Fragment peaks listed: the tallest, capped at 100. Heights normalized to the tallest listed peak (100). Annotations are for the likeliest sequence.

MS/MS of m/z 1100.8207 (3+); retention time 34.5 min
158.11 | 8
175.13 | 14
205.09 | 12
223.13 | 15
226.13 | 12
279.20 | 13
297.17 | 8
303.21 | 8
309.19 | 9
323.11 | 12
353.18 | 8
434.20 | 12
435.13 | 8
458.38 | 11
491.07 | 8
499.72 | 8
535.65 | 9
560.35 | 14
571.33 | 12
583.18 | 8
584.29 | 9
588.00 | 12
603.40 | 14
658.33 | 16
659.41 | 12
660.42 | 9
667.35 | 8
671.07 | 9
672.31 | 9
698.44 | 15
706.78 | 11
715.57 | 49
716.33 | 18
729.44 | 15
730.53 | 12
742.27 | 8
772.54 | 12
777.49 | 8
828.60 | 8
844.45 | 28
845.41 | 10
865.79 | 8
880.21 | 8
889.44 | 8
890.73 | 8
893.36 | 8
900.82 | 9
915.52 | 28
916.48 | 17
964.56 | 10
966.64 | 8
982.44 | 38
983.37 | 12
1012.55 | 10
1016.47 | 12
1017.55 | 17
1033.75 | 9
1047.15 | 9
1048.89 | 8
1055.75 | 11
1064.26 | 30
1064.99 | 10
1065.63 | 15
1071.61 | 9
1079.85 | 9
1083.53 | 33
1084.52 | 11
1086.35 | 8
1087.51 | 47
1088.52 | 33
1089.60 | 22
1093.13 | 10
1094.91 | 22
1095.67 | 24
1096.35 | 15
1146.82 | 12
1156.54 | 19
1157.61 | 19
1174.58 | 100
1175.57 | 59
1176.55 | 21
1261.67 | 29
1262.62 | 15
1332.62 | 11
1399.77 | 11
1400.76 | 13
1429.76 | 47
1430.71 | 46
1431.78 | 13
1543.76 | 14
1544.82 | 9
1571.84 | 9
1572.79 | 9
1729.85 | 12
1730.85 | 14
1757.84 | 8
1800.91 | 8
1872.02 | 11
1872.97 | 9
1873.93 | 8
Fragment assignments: y1 at 175.13, y2 at 303.21, y3 at 434.20, y4 at 571.33, y5 at 658.33, y11 at 1261.67, y12 at 1332.62, y13 at 1429.76, y13 2+ at 715.57, y14 at 1543.76, y14 2+ at 772.54, y16 at 1729.85, y16 2+ at 865.79, y17 at 1800.91, y17 2+ at 900.82, y32 3+ at 1048.89, b6 at 672.31, b8 at 844.45, b10 at 1016.47, b15 at 1399.77, b17 at 1571.84, b19 at 1757.84, b20 at 1872.02, y1-NH3 at 158.11, y8-H2O at 1012.55, b2-H2O at 226.13, b17-H2O 2+ at 777.49, b9 2+ or y7 2+ at 458.38, b12 2+ or y10 2+ at 588.00, y6 or b7 at 729.44, y7 or b9 at 915.52, y21 2+ or b23 2+ at 1064.26, y9 or b11 at 1087.51, b12-H2O or y10-H2O at 1156.54, b12-NH3 or y10-NH3 at 1157.61, y10 or b12 at 1174.58, p-H2O 3+ at 1094.91, b8 isotope at 845.41, y11 isotope at 1262.62, y13 isotope at 1430.71, y14 isotope at 1544.82, y16 isotope at 1730.85, b20 isotope at 1872.97
Ranked matches: {"RSENANGDATASPGATAGENPASSGDWASHMQR": 0.99}
Modifications: none
Molecular formula: C131H202N46O53S
Calculated mass: 3299.4246 Da
Precursor mass error: +4.7 ppm
Matched intensity: 51%
Bonds covered: 16 of 32
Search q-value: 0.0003
Stretches of unproven order: S2-N6, G7-D8, A9-T10, A11-A15, G18-E19, S23-A28

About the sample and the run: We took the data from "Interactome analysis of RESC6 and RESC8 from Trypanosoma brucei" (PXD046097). Organism: Trypanosoma brucei. Sample details: strain: procyclic form 29-13; material: mitochondrial extract; extract: streptavidin pulldown of biotinylated proteins; genotype: RESC8-TurboID, RESC14 RNAi. Digested with trypsin. Spectra from Orbitrap Fusion Lumos, fragmentation method HCD. Fragment masses are of low resolution, good to about 0.5 m/z.